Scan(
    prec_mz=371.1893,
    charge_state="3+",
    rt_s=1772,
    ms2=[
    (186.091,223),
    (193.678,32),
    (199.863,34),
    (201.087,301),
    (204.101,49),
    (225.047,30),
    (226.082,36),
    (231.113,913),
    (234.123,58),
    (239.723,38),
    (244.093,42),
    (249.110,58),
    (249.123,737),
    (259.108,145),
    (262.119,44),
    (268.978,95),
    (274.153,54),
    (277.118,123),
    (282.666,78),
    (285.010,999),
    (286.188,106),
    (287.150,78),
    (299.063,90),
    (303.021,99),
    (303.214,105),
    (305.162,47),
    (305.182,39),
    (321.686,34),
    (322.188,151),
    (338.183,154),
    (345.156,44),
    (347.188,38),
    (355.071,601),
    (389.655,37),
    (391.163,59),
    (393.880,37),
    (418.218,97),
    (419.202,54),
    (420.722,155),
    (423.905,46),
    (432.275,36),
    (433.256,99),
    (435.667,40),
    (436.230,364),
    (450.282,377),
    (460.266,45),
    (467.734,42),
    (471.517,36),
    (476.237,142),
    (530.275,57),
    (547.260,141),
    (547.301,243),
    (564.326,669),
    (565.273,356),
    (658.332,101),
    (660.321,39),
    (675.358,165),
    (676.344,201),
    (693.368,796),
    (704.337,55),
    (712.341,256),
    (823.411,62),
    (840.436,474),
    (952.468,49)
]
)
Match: AAEFENFRK
Reliability: 0.99
Formula: C50H74N14O15; Calculated mass: 1110.5458 Da; Precursor error: +0.2 ppm; Explained intensity: 39%; Source protein: Protein GrpE (grpE, Q8KCD7); Location: 63-71; Taxon: Chlorobaculum tepidum; Order not fixed by the main ion series: A1-E3, R8-K9
Peak identities: y4-17(2+) at 274.15, y4(2+) at 282.67, y2-17 at 286.19, y2 at 303.21, y5-18(2+) at 338.18, y5(2+) at 347.19, FEN internal at 391.16, NFR internal at 418.22, y6(2+) at 420.72, y3-18 at 432.28, y3-17 at 433.26, y3 at 450.28, y7-18(2+) at 476.24, ENFR internal at 547.26, y4-17 at 547.30, y4 at 564.33, y5-18 at 675.36, y5-17 at 676.34, y5 at 693.37, y6-17 at 823.41, y6 at 840.44

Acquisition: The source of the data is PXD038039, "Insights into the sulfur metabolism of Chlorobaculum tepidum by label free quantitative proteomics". The biological source of the sample is Chlorobaculum tepidum TLS. The sample: material: extracellular sulfur globules; time: 40 hours post incubation. enzyme=trypsin. Method used for fragmentation: HCD.